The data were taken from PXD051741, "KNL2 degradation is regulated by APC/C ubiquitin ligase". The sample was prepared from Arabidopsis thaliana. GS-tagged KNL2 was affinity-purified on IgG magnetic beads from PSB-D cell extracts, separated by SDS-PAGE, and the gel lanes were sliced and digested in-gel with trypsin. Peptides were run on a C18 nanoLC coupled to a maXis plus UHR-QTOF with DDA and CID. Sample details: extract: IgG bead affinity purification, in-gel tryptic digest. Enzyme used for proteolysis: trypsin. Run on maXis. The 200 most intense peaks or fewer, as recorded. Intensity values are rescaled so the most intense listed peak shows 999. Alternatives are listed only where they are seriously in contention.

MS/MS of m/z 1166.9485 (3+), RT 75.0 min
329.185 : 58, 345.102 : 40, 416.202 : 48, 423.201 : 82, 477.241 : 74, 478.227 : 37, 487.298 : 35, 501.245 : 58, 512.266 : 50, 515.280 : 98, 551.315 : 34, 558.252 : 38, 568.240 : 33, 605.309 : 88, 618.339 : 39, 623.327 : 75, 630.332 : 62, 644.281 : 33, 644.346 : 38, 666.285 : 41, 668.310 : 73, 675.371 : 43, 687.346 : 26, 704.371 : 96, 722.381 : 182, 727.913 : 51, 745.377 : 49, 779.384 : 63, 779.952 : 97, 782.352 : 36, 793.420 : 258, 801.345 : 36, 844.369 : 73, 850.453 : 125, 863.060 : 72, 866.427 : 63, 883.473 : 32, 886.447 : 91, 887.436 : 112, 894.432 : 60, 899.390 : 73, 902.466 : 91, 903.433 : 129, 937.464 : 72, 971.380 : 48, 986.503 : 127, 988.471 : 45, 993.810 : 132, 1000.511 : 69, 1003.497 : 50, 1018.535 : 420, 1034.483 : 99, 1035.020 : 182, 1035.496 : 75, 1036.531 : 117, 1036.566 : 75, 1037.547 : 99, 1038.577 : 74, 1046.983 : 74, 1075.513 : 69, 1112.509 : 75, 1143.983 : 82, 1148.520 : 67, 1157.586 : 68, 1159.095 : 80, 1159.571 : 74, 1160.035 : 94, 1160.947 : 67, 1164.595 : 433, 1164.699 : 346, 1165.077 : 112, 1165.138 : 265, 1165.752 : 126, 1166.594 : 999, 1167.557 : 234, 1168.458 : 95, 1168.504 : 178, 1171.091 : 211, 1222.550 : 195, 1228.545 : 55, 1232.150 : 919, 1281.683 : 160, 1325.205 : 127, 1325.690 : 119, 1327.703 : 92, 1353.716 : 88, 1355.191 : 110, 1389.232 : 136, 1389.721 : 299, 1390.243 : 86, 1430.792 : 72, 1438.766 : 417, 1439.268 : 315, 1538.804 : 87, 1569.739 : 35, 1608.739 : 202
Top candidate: FFQSLVAGSVPVVVGPPNIEEFAPASDSFLHIK (prob. 90%)
Calculated monoisotopic mass: 3497.8235 Da; Error: +0.1 ppm; Intensity explained: 38%; Cleavages seen: 8 of 32; Measured neutral mass: 3497.824 Da; Residues the ladder does not order: F1-Q3, S4-L5, P11-V14, G15-K33
Interpreted peaks: y19^2 = 1035.020, y23^2 = 1232.150, y24^2 = 1281.683, y25^2 = 1325.205, y26^2 = 1353.716, y27^2 = 1389.232, y28^2 = 1438.766, y30^2 = 1538.804, b3 = 423.201, b5 = 623.327, b6 = 722.381, b7 = 793.420, b8 = 850.453, b9 = 937.464, b10 = 1036.531, b14 = 1430.792, y9-NH3 = 1000.511, b5-H2O = 605.309, b6-H2O = 704.371, b10-H2O = 1018.535, prec-H2O^3 = 1160.947, int QSL = 329.185, y27^2 iso1 = 1389.721, y28^2 iso1 = 1439.268